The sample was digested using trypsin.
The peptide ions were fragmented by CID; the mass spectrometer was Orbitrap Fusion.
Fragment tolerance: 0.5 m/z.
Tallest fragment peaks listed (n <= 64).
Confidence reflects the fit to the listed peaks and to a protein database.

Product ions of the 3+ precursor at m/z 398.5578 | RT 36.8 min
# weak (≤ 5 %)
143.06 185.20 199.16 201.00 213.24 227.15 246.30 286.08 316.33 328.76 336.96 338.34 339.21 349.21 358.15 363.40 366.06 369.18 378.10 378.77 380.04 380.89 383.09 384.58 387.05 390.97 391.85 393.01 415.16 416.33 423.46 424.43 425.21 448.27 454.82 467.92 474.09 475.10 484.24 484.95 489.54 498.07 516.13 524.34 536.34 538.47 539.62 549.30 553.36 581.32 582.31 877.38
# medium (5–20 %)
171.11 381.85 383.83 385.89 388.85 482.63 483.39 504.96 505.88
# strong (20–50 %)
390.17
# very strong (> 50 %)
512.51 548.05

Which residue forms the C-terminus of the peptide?
Lysine, i.e. K.

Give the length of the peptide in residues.
Residues: 10.

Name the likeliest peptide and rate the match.
VADEIKIYDK (0.99)

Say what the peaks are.
143.06 → a2
171.11 → b2
390.17 → y6++
415.16 → b4
454.82 → y7++
512.51 → y8++
524.34 → b9++
538.47 → y4
548.05 → y9++

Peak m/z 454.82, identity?
m/z 454.82 = y7++; the last 7 residues (EIKIYDK), charge 2+.